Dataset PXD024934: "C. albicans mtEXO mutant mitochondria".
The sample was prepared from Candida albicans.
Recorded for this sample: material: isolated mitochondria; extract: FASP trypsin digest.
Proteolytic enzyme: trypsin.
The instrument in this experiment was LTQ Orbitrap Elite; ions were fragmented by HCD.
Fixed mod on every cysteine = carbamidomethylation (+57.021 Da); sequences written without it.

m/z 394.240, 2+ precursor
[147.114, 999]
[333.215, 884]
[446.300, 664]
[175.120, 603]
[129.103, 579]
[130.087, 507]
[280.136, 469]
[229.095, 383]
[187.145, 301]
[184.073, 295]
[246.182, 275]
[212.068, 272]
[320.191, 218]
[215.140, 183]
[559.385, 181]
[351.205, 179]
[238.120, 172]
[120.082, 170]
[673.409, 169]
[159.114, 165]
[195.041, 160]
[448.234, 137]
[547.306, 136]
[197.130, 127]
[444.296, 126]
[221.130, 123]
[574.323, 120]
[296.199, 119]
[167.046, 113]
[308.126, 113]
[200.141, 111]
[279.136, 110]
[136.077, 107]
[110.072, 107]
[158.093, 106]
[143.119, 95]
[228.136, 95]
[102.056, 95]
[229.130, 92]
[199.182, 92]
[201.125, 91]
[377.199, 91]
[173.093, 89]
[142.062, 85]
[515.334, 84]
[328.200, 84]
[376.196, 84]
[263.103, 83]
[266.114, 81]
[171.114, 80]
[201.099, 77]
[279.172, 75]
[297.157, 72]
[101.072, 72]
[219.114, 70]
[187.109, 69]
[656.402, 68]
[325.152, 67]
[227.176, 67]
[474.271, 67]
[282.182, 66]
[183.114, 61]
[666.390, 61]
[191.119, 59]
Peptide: NNIISVK, very high
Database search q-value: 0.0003
Protein match: Pyrimidine-specific carbamoyl phosphate synthase-aspartate carbamoyl transferase (URA2, A0A1D8PTD1)
Position in protein: 1913-1919
Observed mass: 786.465 Da
Order not shown by the fragments: none
Peak assignments: 129.103: y(1)-H2O; 130.087: y(1)-NH3; 147.114: y(1); 201.099: a(2); 212.068: b(2)-NH3; 215.140: y(4)-NH3^2; 229.095: b(2); 246.182: y(2); 325.152: b(3)-NH3; 333.215: y(3); 446.300: y(4); 559.385: y(5); 656.402: y(6)-NH3